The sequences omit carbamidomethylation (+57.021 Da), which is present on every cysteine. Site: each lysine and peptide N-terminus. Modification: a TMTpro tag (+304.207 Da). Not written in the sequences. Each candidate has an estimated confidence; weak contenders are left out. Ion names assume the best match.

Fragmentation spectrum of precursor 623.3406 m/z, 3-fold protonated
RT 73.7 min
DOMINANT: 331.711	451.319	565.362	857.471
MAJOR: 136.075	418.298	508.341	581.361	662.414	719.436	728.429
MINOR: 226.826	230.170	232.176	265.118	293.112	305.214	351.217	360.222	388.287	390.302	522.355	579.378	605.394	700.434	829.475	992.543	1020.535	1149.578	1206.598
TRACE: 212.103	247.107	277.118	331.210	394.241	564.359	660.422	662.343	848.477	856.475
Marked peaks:
y1 451.319
y2 508.341
y3 565.362
y4 662.414
y4^2 331.711
y5 719.436
y5^2 360.222
y6 848.477
b1 418.298
b2 581.361
b3 728.429
b4 857.471
b5 1020.535
b6 1149.578
b7 1206.598
a1 390.302
a3 700.434
a4 829.475
a5 992.543
internal GPG 212.103
internal EY-28 265.118
internal FE 277.118
internal EY 293.112
Imm-Y 136.075
tag ion 305.214
Matches:
- IYFEYEGPGGK (confidence 0.99)
Mods: only the fixed ones | Elemental formula: C76[13C]14H132N14[15N]4O24 | Monoisotopic mass: 1867.0013 Da | Mass error: -0.7 ppm | Intensity explained: 86% | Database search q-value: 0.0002 | Protein's organism: Bdellovibrio bacteriovorus | Observed mass: 1867.000 Da | Stretches of unproven order: none

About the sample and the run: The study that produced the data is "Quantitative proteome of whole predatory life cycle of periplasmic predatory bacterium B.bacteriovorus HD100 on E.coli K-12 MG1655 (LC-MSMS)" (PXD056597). The origin of the sample is Bdellovibrio bacteriovorus HD100. Conditions of this sample: strain: HD100 and K-12 MG1655; material: cell pellet; genotype: wild type; medium: Ca/HEPES buffer. Proteolysis: trypsin. The peptides were measured on Orbitrap Fusion Lumos.